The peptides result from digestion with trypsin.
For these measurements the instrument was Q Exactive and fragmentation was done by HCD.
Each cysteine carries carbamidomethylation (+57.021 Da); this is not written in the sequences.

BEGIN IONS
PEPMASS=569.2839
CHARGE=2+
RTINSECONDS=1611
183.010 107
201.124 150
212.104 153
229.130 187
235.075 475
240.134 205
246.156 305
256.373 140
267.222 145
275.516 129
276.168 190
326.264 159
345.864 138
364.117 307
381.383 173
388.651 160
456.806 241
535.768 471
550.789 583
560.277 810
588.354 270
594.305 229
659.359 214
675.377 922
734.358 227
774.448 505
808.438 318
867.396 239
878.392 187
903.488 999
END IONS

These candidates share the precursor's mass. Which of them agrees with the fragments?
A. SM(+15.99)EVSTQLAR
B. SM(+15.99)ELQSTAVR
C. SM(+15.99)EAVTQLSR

SM(+15.99)EVSTQLAR, option A. For the b and y ions, the match counts are 7 for A, 4 for B and 4 for C.

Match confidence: 99%
Peak assignments: y2 246.156 | y5 588.354 | y6 675.377 | y7 774.448 | y8 903.488 | b2 235.075 | b3 364.117 | y2-NH3 229.130 | precursor-H2O++ 560.277